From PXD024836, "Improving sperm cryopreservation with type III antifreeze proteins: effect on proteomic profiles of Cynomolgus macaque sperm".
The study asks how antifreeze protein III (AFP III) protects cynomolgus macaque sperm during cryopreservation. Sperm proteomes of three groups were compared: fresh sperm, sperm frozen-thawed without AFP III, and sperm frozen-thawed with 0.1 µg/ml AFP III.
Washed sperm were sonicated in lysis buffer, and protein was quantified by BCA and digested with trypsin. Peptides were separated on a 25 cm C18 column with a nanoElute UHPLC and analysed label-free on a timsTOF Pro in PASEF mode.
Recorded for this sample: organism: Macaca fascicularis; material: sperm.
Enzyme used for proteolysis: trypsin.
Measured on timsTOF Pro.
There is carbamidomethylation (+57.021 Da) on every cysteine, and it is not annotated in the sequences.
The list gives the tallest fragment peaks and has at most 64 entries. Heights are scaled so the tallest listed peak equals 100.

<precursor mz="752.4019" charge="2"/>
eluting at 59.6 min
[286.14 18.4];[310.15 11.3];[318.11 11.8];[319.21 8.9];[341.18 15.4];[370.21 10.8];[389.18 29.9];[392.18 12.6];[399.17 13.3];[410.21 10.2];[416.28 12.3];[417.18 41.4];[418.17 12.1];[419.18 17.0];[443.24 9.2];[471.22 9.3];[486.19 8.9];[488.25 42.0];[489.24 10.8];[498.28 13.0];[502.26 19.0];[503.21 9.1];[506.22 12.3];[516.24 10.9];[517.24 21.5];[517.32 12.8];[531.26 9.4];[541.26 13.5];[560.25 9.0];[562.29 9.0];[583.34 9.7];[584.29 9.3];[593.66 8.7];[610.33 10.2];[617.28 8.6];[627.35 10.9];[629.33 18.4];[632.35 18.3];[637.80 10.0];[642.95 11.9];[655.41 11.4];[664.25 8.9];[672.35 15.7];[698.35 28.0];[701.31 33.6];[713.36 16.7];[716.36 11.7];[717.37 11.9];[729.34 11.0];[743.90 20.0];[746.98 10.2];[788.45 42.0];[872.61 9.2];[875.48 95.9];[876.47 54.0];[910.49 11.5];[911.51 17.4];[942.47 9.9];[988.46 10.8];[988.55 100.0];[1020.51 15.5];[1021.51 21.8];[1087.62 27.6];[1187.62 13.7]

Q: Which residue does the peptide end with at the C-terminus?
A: Lysine, symbol K.

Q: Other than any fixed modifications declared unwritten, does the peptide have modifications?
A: Reportable modification: yes; deamidation on Q3.

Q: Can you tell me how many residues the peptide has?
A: Its length is 15 residues.

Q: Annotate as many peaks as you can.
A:
mz,ion
416.28,y4
517.32,y5
632.35,y6
788.45,y8
875.48,y9
988.55,y10
1087.62,y11
286.14,b3
417.18,b4
516.24,b5
629.33,b6
716.36,b7
1187.62,b12
399.17,b4-H2O
698.35,b7-H2O
389.18,a4
488.25,a5
743.90,precursor-NH3^2

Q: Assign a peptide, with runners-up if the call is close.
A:
#1 VGQ[+0.9840]MVLSGVDTVLGK (0.95)

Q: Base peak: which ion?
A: m/z 988.55 is y10: the last 10 residues (LSGVDTVLGK), charge 1+.

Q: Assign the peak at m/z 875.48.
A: The peak at m/z 875.48 is assigned to y9, which represents the last 9 residues (SGVDTVLGK), charge 1+.

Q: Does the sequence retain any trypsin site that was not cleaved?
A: No missed cleavages.

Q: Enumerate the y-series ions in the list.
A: y4, y5, y6, y8, y9, y10 and y11.